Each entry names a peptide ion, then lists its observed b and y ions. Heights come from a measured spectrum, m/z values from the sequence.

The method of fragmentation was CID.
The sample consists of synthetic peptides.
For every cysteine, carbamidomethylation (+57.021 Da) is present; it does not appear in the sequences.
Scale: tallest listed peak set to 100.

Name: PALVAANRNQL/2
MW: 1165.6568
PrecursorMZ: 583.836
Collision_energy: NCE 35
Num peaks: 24
169.0972 5 b2
260.1605 3 y2
282.1812 29 b3
374.2034 3 y3
381.2496 28 b4
393.7145 1 y7++
397.2376 2 b8++
443.2487 2 y8++
452.2867 21 b5
454.2591 9 b9++
499.7907 5 y9++
518.2883 100 b10++
523.3239 17 b6
530.3045 11 y4
535.3093 3 y10++
637.3668 2 b7
644.3475 25 y5
715.3846 40 y6
786.4217 78 y7
793.4679 12 b8
885.4901 29 y8
907.5108 9 b9
998.5742 14 y9
1069.6113 2 y10

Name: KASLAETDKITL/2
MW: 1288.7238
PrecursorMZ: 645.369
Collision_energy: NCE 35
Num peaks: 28
200.1394 2 b2
233.1496 13 y2
287.1714 3 b3
346.2336 2 y3
400.2554 7 b4
408.7085 2 b8++
410.2266 2 y7++
471.2926 15 b5
472.7560 5 b9++
474.3286 12 y4
502.2871 5 y9++
529.2980 54 b10++
545.8032 34 y10++
579.8219 100 b11++
581.3217 8 y11++
589.3555 51 y5
600.3351 19 b6
690.4033 9 y6
701.3828 9 b7
816.4098 24 b8
819.4458 12 y7
890.4829 10 y8
944.5048 32 b9
1003.5670 6 y9
1057.5887 36 b10
1090.5990 13 y10
1158.6365 2 b11
1161.6361 10 y11

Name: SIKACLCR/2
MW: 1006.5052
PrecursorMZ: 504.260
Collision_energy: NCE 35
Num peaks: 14
175.1190 1 y1
201.1234 2 b2
329.2183 2 b3
335.1496 4 y2
400.2554 9 b4
404.2018 100 y6++
448.2337 5 y3
460.7439 3 y7++
560.2861 2 b5
608.2643 27 y4
673.3702 2 b6
679.3015 64 y5
807.3964 23 y6
833.4008 1 b7

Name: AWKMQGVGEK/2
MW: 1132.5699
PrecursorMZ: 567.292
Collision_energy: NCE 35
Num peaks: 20
258.1237 12 b2
276.1554 4 y2
333.1768 45 y3
351.6732 2 b6++
386.2187 16 b3
401.2074 1 b7++
429.7182 2 b8++
432.2453 10 y4
438.7340 1 y8++
489.2667 64 y5
494.2395 3 b9++
517.2592 26 b4
531.7737 2 y9++
617.3253 42 y6
645.3177 15 b5
702.3392 6 b6
748.3658 100 y7
801.4076 38 b7
858.4291 10 b8
987.4717 49 b9

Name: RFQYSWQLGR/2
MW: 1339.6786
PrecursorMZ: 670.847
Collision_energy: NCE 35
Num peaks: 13
345.2245 6 y3
432.2354 17 b3
595.2987 22 b4
659.3624 17 y5
682.3307 33 b5
746.3944 22 y6
868.4100 44 b6
909.4577 33 y7
996.4686 89 b7
1037.5164 44 y8
1109.5527 44 b8
1166.5741 61 b9
1184.5847 100 y9

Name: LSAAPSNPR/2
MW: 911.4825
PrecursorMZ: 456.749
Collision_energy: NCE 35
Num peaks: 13
201.1234 9 b2
272.1717 12 y2
285.6534 13 y5++
321.1719 2 y6++
343.1976 39 b4
356.6905 4 y7++
400.2065 3 y8++
440.2504 1 b5
473.2467 2 y4
570.2994 100 y5
641.3365 14 y6
712.3737 24 y7
799.4057 3 y8

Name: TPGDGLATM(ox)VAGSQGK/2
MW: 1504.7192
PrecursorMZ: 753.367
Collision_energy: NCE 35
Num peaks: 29
332.1928 5 y3
371.1561 23 b4
419.2249 9 y4
428.1776 3 b5
476.2463 41 y5
539.7817 2 y11++
541.2617 17 b6
547.2834 38 y6
568.2924 2 y12++
612.2988 14 b7
625.8059 2 y13++
646.3519 25 y7
654.3167 15 y14++
702.8430 74 y15++
713.3464 10 b8
793.3873 20 y8
860.3818 6 b9
894.4349 68 y9
959.4503 15 b10
965.4720 100 y10
1030.4874 21 b11
1078.5562 12 y11
1087.5088 6 b12
1135.5776 43 y12
1174.5409 3 b13
1250.6045 7 y13
1302.5995 7 b14
1307.6260 15 y14
1359.6208 3 b15

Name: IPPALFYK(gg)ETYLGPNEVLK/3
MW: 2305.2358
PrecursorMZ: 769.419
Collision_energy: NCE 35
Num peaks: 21
379.2340 3 b4
492.3181 3 b5
637.8426 2 b10++
639.3865 5 b6
699.4036 12 y6
719.3743 4 b11++
752.9039 1 y12++
756.4250 20 y7
802.4498 5 b7
804.4271 2 b13++
834.4356 3 y13++
869.5091 12 y8
907.9698 3 y14++
964.5118 2 y15++
1000.0304 1 y16++
1032.5724 4 y9
1048.5568 100 y17++
1080.5724 2 b18++
1097.0831 1 y18++
1133.6201 2 y10
1173.6302 1 b9

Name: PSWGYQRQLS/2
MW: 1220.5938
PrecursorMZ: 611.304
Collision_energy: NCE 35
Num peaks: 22
185.0921 4 b2
219.1339 2 y2
347.1925 1 y3
371.1714 9 b3
426.2221 2 y7++
428.1928 6 b4
438.2116 7 b7++
502.2408 69 b8++
503.2936 25 y4
519.2618 70 y8++
558.7829 100 b9++
562.7778 8 y9++
591.2562 10 b5
631.3522 23 y5
719.3148 8 b6
794.4155 26 y6
851.4370 55 y7
875.4158 10 b7
1003.4744 9 b8
1037.5164 34 y8
1116.5585 2 b9
1124.5483 14 y9

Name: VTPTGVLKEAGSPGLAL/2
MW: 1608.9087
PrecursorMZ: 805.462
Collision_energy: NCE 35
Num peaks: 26
470.2973 41 y5
471.7664 7 y10++
555.3137 7 b6
557.3293 16 y6
614.3508 11 y7
647.8537 3 b14++
656.8772 1 y14++
668.3978 8 b7
685.3879 4 y8
704.3958 18 b15++
705.4036 100 y15++
739.9143 25 b16++
755.9274 4 y16++
796.4927 13 b8
814.4305 1 y9
925.5353 5 b9
942.5255 9 y10
996.5724 30 b10
1053.5939 20 b11
1055.6095 9 y11
1140.6259 42 b12
1154.6780 1 y12
1211.6995 3 y13
1294.7002 1 b14
1407.7842 1 b15
1409.7998 3 y15

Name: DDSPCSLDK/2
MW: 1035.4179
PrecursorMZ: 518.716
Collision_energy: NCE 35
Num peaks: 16
231.0612 34 b2
231.6316 2 y4++
262.1397 12 y2
318.0932 32 b3
360.1733 17 y6++
375.2238 5 y3
403.6893 38 y7++
461.2028 2 y8++
462.2558 15 y4
575.1766 5 b5
622.2865 7 y5
662.2086 2 b6
719.3392 100 y6
775.2927 10 b7
806.3713 64 y7
890.3196 7 b8

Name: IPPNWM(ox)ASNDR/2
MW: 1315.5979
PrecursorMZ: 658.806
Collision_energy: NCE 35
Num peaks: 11
211.1441 2 b2
491.2209 1 y4
553.7378 25 y9++
562.2579 2 y5
602.2642 100 y10++
608.3191 2 b5
709.2933 2 y6
895.3727 2 y7
1009.4156 1 y8
1106.4684 30 y9
1142.4935 2 b10

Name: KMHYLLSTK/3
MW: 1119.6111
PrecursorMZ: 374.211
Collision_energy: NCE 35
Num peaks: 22
130.5750 4 b2++
147.1128 5 y1
199.1045 4 b3++
224.6419 6 y4++
248.1605 3 y2
260.1427 4 b2
281.1840 11 y5++
335.1925 32 y3
337.1782 58 b5++
362.7156 68 y6++
393.7202 15 b6++
397.2016 23 b3
431.2451 8 y7++
437.2362 3 b7++
448.2766 100 y4
487.7600 12 b8++
496.7653 46 y8++
560.2650 8 b4
561.3607 26 y5
673.3490 2 b5
724.4240 5 y6
786.4331 1 b6

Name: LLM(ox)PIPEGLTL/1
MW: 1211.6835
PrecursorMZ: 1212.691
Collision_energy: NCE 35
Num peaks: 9
471.2636 2 b4
584.3477 10 b5
629.3505 100 y6
810.4430 10 b7
839.4873 48 y8
867.4645 8 b8
980.5485 41 b9
986.5227 14 y9
1081.5962 21 b10